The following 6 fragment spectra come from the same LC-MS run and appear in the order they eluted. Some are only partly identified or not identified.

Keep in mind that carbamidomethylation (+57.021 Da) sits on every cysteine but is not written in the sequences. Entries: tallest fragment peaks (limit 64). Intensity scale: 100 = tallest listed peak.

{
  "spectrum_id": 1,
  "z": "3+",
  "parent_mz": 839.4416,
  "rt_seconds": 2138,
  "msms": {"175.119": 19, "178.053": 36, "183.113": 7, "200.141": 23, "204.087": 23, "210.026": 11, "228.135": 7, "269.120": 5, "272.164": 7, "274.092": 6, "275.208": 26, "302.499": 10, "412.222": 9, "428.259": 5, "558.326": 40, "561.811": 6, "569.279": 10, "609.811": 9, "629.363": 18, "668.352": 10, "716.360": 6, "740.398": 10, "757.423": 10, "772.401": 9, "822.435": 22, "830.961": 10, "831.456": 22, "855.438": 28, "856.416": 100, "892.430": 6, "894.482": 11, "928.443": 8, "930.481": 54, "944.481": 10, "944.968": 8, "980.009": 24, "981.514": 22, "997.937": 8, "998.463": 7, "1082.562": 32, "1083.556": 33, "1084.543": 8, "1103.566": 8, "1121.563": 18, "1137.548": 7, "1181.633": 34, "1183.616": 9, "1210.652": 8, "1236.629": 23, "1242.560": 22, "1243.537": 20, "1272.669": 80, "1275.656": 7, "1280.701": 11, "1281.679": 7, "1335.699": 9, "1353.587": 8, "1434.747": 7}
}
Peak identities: y2+ (275.208), y5+ (558.326), y6+ (629.363), y7+ (757.423), y8+ (894.482), y9+ (981.514), y10+ (1082.562), y11+ (1181.633), y12+ (1280.701), y16++ (830.961), b2+ (228.135), b7+ (856.416), b10+ (1137.548), b10++ (569.279), b11+ (1236.629), b12+ (1335.699), b12++ (668.352), b17++ (944.481), b18++ (980.009), b21++ (1121.563), y7-NH3+ (740.398), y16-NH3++ (822.435), b11-H2O++ (609.811), a2+ (200.141), int(PGEK) (412.222)
Proposed peptides:
* NILDRQ[Deamidated]DPPSVVVTSHQAPGEKK: 85%
* N[Deamidated]ILDRQDPPSVVVTSHQAPGEKK: 5%
Positional isomers that this scan does not fully resolve.

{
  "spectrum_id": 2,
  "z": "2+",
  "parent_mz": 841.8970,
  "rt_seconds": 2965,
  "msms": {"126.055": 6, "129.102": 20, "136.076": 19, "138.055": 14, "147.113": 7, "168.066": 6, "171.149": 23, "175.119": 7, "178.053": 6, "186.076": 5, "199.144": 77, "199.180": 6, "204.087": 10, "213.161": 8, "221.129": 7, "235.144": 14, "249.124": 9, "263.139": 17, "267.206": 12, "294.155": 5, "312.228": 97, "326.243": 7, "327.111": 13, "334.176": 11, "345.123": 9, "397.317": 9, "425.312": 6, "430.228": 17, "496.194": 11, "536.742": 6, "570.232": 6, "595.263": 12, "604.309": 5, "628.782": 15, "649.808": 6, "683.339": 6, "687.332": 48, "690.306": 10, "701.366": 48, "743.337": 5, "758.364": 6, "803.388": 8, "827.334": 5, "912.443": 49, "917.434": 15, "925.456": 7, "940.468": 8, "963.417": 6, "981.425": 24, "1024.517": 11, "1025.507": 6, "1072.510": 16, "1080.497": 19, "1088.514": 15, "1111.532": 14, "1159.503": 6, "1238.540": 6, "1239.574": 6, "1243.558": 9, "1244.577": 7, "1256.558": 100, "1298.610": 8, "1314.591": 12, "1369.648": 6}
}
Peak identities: y1+ (147.113), y4+ (595.263), y8+ (981.425), b7+ (701.366), y1-H2O+ (129.102), y8-CH4SO+ (917.434), y8-H2O+ (963.417), b7-H2O+ (683.339), b10-H2O+ (940.468)
Proposed peptides:
* ISARSGEGISEM[Oxidation]WDK at M+1: 35%
* ISARSGEGISEMW[Oxidation]DK at M+1: 5%
Positional isomers that this scan does not fully resolve.

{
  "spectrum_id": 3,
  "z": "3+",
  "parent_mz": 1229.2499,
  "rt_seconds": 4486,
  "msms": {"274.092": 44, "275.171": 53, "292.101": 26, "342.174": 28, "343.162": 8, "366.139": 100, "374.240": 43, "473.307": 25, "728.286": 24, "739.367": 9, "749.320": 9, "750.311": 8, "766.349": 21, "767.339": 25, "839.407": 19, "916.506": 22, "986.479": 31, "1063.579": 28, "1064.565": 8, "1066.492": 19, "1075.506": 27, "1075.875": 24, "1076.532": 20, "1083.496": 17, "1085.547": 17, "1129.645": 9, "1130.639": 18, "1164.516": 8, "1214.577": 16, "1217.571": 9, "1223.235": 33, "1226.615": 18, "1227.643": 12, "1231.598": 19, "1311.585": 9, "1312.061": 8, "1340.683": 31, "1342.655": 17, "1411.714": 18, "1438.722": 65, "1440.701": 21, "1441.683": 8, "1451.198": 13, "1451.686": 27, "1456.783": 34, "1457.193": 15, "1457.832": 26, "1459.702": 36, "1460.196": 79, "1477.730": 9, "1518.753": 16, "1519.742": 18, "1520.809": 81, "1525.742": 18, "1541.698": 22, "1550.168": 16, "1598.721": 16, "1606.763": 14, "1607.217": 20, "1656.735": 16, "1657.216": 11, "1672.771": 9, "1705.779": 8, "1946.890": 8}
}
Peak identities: y3+ (275.171), y4+ (374.240), y5+ (473.307), y10+ (916.506), y11+ (1063.579), y13+ (1340.683), y14+ (1477.730), y14++ (739.367), y25++ (1342.655), y27++ (1459.702), b3+ (343.162), b6+ (767.339), b17+ (1946.890), b22++ (1311.585), b27++ (1550.168), b30++ (1705.779), y27-NH3++ (1451.198), b6-H2O+ (749.320), b6-NH3+ (750.311), b20-NH3++ (1164.516), parent-NH3+++ (1223.235), y27++ iso1 (1460.196)
Proposed peptides:
* N[Deamidated]VQFNYPHTSVTDVTQNNFHNYFGGSEIVVAGK at M+1: 60%
* NVQFNYPHTSVTDVTQNN[Deamidated]FHNYFGGSEIVVAGK at M+1: 15%

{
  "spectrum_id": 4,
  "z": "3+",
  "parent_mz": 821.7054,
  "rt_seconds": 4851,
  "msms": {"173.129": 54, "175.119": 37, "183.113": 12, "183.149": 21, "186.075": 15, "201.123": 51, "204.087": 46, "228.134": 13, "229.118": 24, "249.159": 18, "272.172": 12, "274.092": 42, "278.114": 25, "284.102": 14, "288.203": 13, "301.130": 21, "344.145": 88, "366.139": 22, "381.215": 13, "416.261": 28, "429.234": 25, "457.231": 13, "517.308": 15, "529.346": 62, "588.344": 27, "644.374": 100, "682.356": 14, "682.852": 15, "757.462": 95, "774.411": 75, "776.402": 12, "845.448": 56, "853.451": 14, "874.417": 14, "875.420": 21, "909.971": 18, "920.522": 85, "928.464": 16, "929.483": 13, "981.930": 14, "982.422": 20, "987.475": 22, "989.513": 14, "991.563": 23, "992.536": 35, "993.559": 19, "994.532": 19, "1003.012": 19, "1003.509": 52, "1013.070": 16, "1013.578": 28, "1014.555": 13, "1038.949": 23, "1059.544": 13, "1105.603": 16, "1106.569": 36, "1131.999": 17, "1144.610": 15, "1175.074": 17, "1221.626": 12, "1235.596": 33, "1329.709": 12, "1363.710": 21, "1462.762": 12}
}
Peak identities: y1+ (175.119), y2+ (288.203), y3+ (416.261), y4+ (529.346), y5+ (644.374), y6+ (757.462), y7+ (920.522), y8+ (991.563), y9+ (1105.603), y17++ (981.930), y18++ (1038.949), y19++ (1131.999), b2+ (201.123), b2-H2O+ (183.113), a2+ (173.129)
Proposed peptides:
* SLWNGDTGECTDNAYIDIQLR with a sodium ion in place of a proton (+21.982 Da) (unlocalised): 90%

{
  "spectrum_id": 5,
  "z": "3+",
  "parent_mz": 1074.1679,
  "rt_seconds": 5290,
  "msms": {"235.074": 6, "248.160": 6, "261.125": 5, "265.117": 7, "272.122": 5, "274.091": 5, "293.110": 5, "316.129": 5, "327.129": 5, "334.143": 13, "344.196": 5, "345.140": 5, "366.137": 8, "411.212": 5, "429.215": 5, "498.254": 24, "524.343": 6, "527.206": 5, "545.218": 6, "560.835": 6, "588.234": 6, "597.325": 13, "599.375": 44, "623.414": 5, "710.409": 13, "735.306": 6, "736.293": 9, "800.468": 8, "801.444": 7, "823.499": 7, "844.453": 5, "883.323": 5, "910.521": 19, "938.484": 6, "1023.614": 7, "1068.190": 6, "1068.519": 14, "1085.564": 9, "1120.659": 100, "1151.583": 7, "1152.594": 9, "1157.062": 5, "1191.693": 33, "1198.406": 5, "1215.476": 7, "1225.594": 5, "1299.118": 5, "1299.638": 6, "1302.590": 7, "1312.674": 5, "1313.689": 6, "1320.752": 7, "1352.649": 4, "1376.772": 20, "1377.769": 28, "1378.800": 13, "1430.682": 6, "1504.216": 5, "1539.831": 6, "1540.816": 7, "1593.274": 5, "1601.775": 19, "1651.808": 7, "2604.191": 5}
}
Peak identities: y2+ (248.160), y4+ (498.254), y5+ (597.325), y6+ (710.409), y7+ (823.499), y8+ (910.521), y9+ (1023.614), y10+ (1120.659), y10++ (560.835), y11+ (1191.693), y13+ (1376.772), y14+ (1539.831), b2+ (293.110), b9+ (1215.476), y20-H2O++ (1151.583), y21-NH3++ (1225.594), y22-NH3++ (1299.118), b5-H2O+ (588.234), b6-H2O+ (735.306), b6-NH3+ (736.293), b7-NH3+ (883.323), a2+ (265.117), int(WE) (316.129), int(PLSLL) (524.343), int(PLSLLV) (623.414), y13+ iso1 (1377.769)
Proposed peptides:
* EYANQFM[Oxidation]WEYSTNYGQAPLSLLVSYTK at M+1: 45%
* EYANQFM[Oxidation]WEYSTNYGQ[Deamidated]APLSLLVSYTK: 30%
* EYANQFM[Oxidation]WEYSTN[Deamidated]YGQAPLSLLVSYTK: 5%
* EYANQFMW[Oxidation]EYSTNYGQ[Deamidated]APLSLLVSYTK: 5%

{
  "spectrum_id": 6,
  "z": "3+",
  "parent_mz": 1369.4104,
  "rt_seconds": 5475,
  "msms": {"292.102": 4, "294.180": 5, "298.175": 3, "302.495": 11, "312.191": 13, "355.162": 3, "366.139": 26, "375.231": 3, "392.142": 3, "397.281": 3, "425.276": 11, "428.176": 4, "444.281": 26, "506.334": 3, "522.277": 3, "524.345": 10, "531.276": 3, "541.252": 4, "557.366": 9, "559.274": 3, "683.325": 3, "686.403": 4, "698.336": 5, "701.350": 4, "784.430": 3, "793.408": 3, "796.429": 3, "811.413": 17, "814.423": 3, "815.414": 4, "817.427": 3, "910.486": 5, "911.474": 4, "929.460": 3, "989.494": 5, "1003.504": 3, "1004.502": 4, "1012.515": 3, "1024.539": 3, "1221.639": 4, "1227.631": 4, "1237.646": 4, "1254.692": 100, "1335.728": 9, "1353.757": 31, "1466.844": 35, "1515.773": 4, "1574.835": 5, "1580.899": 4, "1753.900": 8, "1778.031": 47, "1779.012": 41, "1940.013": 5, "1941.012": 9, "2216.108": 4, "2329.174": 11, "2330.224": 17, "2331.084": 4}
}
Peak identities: y4+ (444.281), y5+ (557.366), y6+ (686.403), y11+ (1254.692), y12+ (1353.757), y13+ (1466.844), y16+ (1778.031), b6+ (559.274), b8+ (701.350), b9+ (814.423), b10+ (929.460), b13+ (1227.631), b18+ (1753.900), b20+ (1940.013), b22+ (2216.108), b23+ (2329.174), y11-NH3+ (1237.646), y12-H2O+ (1335.728), y29-NH3++ (1580.899), b5-H2O+ (428.176), b6-H2O+ (541.252), b8-H2O+ (683.325), b9-H2O+ (796.429), b11-H2O+ (1024.539), a6+ (531.276), int(LPT-H2O) (294.180), int(IPS) (298.175), int(LPT) (312.191), int(PEQ) (355.162), int(DFE) (392.142), int(LPTI) (425.276), int(PTIIV) (524.345), int(PEQTIE) (698.336), b20+ iso1 (1941.012)
Proposed peptides:
* SVSDGIAALDLNAVAN[Deamidated]KIADFELPTIIVPEQTIEIPSIK: 65%
* SVSDGIAALDLN[Deamidated]AVANKIADFELPTIIVPEQTIEIPSIK: 15%
Positional isomers that this scan does not fully resolve.

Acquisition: This one is from Homo sapiens. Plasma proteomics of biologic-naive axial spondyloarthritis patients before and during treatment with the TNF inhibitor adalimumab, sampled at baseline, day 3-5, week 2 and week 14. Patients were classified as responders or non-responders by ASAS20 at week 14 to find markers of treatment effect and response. Sample conditions: material: depleted plasma; treatment: adalimumab; clinical group: axial spondyloarthritis, non-responder. Protease: trypsin. The peptides were measured on Q Exactive HF.